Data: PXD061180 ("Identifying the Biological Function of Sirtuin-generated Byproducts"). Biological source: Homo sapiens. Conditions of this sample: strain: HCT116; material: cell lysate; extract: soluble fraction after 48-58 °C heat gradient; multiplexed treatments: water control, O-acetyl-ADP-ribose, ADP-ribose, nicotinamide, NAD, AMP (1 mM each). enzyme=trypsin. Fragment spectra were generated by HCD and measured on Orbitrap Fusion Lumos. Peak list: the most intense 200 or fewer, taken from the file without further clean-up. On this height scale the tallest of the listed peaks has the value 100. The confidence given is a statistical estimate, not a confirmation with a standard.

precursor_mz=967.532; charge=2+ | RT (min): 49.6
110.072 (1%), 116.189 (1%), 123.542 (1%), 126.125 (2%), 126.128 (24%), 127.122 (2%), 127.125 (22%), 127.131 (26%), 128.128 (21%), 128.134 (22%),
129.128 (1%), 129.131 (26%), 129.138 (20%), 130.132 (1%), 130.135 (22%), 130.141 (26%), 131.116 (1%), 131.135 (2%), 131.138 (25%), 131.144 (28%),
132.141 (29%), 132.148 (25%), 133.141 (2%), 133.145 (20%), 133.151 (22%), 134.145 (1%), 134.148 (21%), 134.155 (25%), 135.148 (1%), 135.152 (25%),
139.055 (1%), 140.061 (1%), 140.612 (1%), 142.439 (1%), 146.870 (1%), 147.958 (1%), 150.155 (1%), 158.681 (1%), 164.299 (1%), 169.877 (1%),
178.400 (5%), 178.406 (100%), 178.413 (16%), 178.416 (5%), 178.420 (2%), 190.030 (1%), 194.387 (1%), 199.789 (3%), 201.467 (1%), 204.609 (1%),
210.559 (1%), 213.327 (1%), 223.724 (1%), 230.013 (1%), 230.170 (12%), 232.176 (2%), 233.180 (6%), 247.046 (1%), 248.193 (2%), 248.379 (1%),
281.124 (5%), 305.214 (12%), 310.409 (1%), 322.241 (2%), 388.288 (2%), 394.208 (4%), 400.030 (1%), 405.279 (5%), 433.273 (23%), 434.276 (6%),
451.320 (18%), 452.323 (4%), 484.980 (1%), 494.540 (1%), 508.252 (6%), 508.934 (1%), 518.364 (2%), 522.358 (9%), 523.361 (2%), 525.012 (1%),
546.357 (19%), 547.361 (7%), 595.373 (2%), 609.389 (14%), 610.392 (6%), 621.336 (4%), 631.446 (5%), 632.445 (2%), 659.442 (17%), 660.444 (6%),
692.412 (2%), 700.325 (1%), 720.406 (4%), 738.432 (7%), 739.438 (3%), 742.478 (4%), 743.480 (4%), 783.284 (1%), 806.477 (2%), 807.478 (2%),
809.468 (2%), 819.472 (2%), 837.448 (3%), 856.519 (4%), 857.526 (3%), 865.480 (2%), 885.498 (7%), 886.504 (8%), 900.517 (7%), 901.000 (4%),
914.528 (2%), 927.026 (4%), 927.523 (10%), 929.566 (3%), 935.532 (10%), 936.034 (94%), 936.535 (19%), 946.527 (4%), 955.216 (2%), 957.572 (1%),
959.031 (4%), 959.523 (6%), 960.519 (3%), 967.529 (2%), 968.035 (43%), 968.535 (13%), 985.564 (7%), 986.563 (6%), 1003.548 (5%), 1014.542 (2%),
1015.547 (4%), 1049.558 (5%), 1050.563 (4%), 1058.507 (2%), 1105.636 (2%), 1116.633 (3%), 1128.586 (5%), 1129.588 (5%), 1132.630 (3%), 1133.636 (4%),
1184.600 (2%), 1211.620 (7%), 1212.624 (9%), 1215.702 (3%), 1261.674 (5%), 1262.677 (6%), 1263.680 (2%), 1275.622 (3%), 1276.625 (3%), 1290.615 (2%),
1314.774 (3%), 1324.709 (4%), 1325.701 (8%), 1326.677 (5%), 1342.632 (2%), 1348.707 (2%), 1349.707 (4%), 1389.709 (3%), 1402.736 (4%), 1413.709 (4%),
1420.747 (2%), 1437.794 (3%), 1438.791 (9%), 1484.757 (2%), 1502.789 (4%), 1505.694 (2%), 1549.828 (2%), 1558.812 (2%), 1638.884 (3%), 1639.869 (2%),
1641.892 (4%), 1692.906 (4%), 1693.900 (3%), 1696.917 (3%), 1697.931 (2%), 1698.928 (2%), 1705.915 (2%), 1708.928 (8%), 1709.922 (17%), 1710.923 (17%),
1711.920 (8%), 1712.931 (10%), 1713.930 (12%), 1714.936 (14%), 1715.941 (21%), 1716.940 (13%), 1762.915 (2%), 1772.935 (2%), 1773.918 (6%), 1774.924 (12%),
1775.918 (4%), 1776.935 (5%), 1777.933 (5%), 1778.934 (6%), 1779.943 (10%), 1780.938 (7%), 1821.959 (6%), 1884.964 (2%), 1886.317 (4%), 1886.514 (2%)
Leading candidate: (+304.21)-QLLM(+15.99)NEFESAK(+304.21) - very strong, 99%
PTMs: a TMTpro tag on the N-terminus, oxidation on M4 and a TMTpro tag on K11
Chemical formula: C73[13C]14H142N16[15N]4O26S
Calculated mass: 1933.0476 Da
Explained intensity: 49%
Bond coverage: 10 of 10
Source protein: Peptidyl-prolyl cis-trans isomerase FKBP5 (FKBP5, Q13451)
Position in protein: 361-371
Species: Homo sapiens
Peptide ends: one end was not made by the enzyme
Order not shown by the fragments: none
Interpreted peaks: 126.125 reporter ion, 126.128 reporter ion, 127.122 reporter ion, 127.125 reporter ion, 127.131 reporter ion, 128.128 reporter ion, 128.134 reporter ion, 129.128 reporter ion, 129.131 reporter ion, 129.138 reporter ion, 130.132 reporter ion, 130.135 reporter ion, 130.141 reporter ion, 131.135 reporter ion, 131.138 reporter ion, 131.144 reporter ion, 132.141 reporter ion, 132.148 reporter ion, 133.141 reporter ion, 133.145 reporter ion, 133.151 reporter ion, 134.145 reporter ion, 134.148 reporter ion, 134.155 reporter ion, 135.148 reporter ion, 135.152 reporter ion, 305.214 whole tag, 405.279 a1, 433.273 b1, 434.276 b1 isotope, 451.320 y1, 452.323 y1 isotope, 518.364 a2, 522.358 y2, 523.361 y2 isotope, 546.357 b2, 547.361 b2 isotope, 609.389 y3, 610.392 y3 isotope, 631.446 a3, 632.445 a3 isotope, 659.442 b3, 660.444 b3 isotope, 738.432 y4, 739.438 y4 isotope, 742.478 b4-CH4SO, 806.477 b4, 856.519 b5-CH4SO, 857.526 b5-CH4SO isotope, 885.498 y5, 935.532 p-CH4SO++, 967.529 p++, 985.564 b6-CH4SO, 986.563 b6-CH4SO isotope, 1014.542 y6, 1049.558 b6, 1050.563 b6 isotope, 1128.586 y7, 1129.588 y7 isotope, 1132.630 b7-CH4SO, 1133.636 b7-CH4SO isotope, 1211.620 y8-CH4SO, 1212.624 y8-CH4SO isotope, 1261.674 b8-CH4SO, 1262.677 b8-CH4SO isotope, 1263.680 b8-CH4SO 2nd isotope, 1275.622 y8, 1276.625 y8 isotope, 1324.709 y9-CH4SO, 1348.707 b9-CH4SO, 1437.794 y10-CH4SO, 1484.757 y10-NH3